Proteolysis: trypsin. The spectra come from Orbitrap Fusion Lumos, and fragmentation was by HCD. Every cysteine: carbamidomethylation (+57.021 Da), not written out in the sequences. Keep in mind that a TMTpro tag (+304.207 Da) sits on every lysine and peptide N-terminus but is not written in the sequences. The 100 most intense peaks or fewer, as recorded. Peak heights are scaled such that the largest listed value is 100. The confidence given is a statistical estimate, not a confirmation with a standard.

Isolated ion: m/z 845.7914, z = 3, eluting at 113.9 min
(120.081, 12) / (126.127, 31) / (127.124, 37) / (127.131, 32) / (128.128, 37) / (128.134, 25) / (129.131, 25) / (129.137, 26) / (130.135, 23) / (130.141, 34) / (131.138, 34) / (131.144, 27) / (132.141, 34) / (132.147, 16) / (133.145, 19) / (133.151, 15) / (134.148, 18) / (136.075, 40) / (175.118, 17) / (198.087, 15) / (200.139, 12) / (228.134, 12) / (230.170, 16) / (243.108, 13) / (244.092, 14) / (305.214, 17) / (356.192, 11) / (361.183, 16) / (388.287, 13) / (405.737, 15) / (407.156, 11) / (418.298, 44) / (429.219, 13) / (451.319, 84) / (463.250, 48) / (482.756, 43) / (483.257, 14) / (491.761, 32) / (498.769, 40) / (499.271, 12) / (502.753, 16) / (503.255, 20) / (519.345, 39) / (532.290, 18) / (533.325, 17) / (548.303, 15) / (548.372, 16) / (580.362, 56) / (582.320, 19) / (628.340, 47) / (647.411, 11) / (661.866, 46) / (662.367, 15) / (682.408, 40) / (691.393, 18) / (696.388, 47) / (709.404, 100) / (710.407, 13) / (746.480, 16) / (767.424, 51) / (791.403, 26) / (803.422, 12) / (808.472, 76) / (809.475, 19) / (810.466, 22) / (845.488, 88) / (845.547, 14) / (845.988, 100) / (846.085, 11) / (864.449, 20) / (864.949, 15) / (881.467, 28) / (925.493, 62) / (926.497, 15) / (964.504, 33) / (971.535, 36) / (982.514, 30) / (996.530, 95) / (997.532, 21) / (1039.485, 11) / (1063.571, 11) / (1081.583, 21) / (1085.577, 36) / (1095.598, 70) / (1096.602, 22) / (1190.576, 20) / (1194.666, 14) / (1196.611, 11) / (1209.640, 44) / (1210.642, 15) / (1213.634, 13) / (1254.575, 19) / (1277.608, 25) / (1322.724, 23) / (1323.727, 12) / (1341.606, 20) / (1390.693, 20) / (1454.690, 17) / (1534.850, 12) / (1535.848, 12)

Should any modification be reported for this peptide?
No, nothing to report.

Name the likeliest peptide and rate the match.
LTYQDAVNLQNYVEEK - 0.99

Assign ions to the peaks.
709.404 [y3+] | 996.530 [b6+] | 451.319 [y1+] | 808.472 [y4+] | 1095.598 [b7+] | 925.493 [b5+] | 580.362 [y2+] | 1209.640 [b8+] | 418.298 [b1+] | 136.075 [immonium Y] | 682.408 [b3+] | 519.345 [b2+] | 128.128 [reporter ion] | 127.124 [reporter ion] | 971.535 [y5+] | 1085.577 [y6+] | 131.138 [reporter ion] | 132.141 [reporter ion] | 130.141 [reporter ion] | 127.131 [reporter ion] | 126.127 [reporter ion] | 131.144 [reporter ion] | 129.137 [reporter ion] | 128.134 [reporter ion] | 129.131 [reporter ion] | 130.135 [reporter ion] | 1322.724 [b9+] | 810.466 [b4+] | 1096.602 [b7+ M+1] | 997.532 [b6+ M+1] | 809.475 [y4+ M+1] | 133.145 [reporter ion] | 134.148 [reporter ion] | 691.393 [y3-H2O+] | 305.214 [tag ion] | 132.147 [reporter ion] | 1210.642 [b8+ M+1] | 133.151 [reporter ion] | 926.497 [b5+ M+1] | 244.092 [internal QD] | 243.108 [internal QN] | 710.407 [y3+ M+1] | 1213.634 [y7+] | 200.139 [internal NL-CO] | 228.134 [internal NL] | 1323.727 [b9+ M+1] | 407.156 [internal YQD] | 1196.611 [y7-NH3+] | 356.192 [internal NLQ]
Likely interfering peptide: DLYANTVLSGGTTM[Oxidation]YPGIADR/3 at m/z 845.76, with 175.118 [y1+] | 361.183 [y3+] | 533.325 [b2+] | 628.340 [y6+] | 696.388 [b3+] | 767.424 [b4+] | 791.403 [y7+] | 881.467 [b5+] | 982.514 [b6+] | 1039.485 [y9+] | 1081.583 [b7+] | 1194.666 [b8+] | 1254.575 [y12+] | 1341.606 [y13+] | 1454.690 [y14+]